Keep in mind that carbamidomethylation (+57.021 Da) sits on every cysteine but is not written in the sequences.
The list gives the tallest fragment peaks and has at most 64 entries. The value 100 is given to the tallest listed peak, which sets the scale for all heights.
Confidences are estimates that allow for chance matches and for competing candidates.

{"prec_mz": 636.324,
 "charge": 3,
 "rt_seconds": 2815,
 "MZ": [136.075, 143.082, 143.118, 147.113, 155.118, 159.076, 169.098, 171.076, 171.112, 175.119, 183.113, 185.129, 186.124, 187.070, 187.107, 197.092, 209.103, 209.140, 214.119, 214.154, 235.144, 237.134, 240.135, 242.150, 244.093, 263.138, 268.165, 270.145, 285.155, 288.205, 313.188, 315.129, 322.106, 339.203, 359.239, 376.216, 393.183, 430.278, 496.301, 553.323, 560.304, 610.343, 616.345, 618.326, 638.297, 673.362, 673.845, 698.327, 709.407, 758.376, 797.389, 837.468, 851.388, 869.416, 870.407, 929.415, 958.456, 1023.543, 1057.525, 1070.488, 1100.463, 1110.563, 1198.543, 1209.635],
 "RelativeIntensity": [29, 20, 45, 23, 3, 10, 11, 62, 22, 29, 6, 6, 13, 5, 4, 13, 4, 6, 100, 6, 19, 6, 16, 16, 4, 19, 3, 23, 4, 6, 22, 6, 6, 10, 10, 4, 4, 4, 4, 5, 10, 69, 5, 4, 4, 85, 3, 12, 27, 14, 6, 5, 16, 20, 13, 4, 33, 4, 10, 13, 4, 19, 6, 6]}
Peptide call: (+26.02)-SGVYQHVSGEQVGGHAIR, strong
Mods: an acetaldehyde adduct on the N-terminus; Calculated mass: 1905.9446 Da; Explained intensity: 48%; Backbone bonds with an ion: 14 of 17; Protein match: Cathepsin B (CTSB, A0A674H9J9); Protein positions: 350-367; Species: Taeniopygia guttata; Observed mass: 1905.950 Da
Labelled peaks:
136.075	imm. Y
143.082	a2
171.076	b2
175.119	y1
214.119	VGG internal
242.150	a3
270.145	b3
285.155	QVG internal
288.205	y2
315.129	GEQ internal
359.239	y3
496.301	y4
553.323	y5
610.343	y6
673.845	y13 2+
698.327	b6
709.407	y7
797.389	b7
837.468	y8
1023.543	y10
1070.488	b10
1110.563	y11
1198.543	b11
1209.635	y12

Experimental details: The sample was sourced from Taeniopygia guttata. Experimental condition: run type: fraction series; extract: RIPA buffer protein extract, SDS-PAGE in-gel tryptic digest. Digested with trypsin. Fragmentation: HCD; instrument: Q Exactive.